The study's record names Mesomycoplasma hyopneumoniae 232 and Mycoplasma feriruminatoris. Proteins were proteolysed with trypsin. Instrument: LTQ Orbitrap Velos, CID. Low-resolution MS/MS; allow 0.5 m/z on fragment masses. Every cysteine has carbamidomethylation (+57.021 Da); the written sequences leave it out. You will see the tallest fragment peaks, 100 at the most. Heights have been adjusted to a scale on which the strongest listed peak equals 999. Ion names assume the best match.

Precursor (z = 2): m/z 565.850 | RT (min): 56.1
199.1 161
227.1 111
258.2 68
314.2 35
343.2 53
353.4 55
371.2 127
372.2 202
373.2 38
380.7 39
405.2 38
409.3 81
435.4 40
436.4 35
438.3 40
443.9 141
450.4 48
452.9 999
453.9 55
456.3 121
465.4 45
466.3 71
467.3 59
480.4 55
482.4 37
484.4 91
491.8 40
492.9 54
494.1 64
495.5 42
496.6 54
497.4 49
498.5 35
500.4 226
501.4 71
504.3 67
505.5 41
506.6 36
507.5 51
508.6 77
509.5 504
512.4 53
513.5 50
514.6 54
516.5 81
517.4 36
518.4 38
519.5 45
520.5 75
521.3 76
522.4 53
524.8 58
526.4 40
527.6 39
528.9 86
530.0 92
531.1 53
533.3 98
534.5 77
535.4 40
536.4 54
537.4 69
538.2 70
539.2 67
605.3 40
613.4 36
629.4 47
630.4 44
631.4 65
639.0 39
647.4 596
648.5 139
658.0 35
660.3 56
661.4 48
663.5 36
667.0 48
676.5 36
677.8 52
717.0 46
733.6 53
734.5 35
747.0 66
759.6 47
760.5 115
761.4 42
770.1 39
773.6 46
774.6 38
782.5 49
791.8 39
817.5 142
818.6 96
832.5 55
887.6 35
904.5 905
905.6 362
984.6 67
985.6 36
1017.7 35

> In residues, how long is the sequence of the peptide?
10 residues long.

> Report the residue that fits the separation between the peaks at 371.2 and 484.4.
The step is 113.2; leucine or isoleucine (L/I) has residue mass 113.1 and matches it.

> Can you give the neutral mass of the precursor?
With 1.00728 as the proton mass, (m/z − 1.00728) × 2 = 1129.685 Da.

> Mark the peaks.
372.2 -> y3 +PQK, 500.4 -> y4 +K, 647.4 -> y5 +F, 760.5 -> y6 +I, 817.5 -> y7 +G, 409.3 -> y7²⁺, 904.5 -> y8 +S, 452.9 -> y8²⁺, 1017.7 -> y9 +L, 509.5 -> y9²⁺, 227.1 -> b2 +IL, 314.2 -> b3 +S, 371.2 -> b4 +G, 484.4 -> b5 +I, 631.4 -> b6 +F, 984.6 -> b9 +KPQ, 258.2 -> y2-NH3, 443.9 -> y8-H2O²⁺, 466.3 -> b5-H2O, 613.4 -> b6-H2O, 199.1 -> a2, 343.2 -> a4, 456.3 -> a5, 373.2 -> y3 13C, 501.4 -> y4 13C, 648.5 -> y5 13C, 761.4 -> y6 13C, 818.6 -> y7 13C, 905.6 -> y8 13C, 985.6 -> b9 13C

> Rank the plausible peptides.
{"ILSGIFKPQK": "very high, 99%"}

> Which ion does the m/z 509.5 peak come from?
The peak at m/z 509.5 belongs to y9²⁺, i.e. the last 9 residues (LSGIFKPQK), charge 2+.

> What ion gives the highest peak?
The signal at m/z 452.9 corresponds to y8²⁺, namely the last 8 residues (SGIFKPQK), charge 2+.

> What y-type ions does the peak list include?
y3, y4, y5, y6, y7, y8 and y9.